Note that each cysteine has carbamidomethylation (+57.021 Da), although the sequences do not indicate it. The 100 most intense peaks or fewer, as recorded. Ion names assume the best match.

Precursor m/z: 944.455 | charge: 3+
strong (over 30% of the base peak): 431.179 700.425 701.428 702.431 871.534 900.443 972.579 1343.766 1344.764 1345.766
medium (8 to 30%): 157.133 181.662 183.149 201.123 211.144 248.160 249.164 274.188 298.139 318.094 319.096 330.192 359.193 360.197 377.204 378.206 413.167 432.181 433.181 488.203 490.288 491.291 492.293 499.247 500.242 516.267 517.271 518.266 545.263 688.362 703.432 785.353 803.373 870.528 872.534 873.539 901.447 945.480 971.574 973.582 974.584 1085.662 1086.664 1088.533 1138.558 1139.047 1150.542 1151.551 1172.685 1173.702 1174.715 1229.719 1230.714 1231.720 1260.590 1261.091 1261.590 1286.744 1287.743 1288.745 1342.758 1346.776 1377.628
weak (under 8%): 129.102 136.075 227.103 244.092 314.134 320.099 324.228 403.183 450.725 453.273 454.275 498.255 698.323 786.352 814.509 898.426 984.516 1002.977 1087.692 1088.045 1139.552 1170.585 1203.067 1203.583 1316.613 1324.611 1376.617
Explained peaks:
- 274.188: y2 +VR
- 518.266: y4 +ED
- 688.362: y6 +AV
- 803.373: y7 +D
- 900.443: y8 +P
- 450.725: y8^2
- 1150.542: y10 +SY
- 1376.617: y12 +PE
- 984.516: b9
- 500.242: y4-18
- 157.133: a2
- 136.075: imm Y
- 901.447: y8 13C
- 1377.628: y12 13C
Best match: AIQDETGIRPTWSPESYPDAVEDVR
Est. probability: 90%
Alternatives: none
PTMs: none | Chemical formula: C123H187N33O44 | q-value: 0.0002 | Protein match: Beta-carbonic anhydrase 1 (mtcA1, P9WPJ7) | Position in protein: 104-128 | Species: Mycobacterium tuberculosis
Probably co-isolated: LSDDLGGGSLTGLPIIETK, 2+, precursor 943.51. Ions: b2 201.123, y2 248.160, y3 377.204, b4 431.179, y4 490.288, y6 700.425, y8 870.528, y9 971.574, y14 1342.758

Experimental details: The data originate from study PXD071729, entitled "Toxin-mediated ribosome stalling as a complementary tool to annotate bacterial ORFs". organism=Mycobacterium tuberculosis H37Rv. Peptides were produced with trypsin as the protease. Tandem mass spectra were obtained on Orbitrap Eclipse.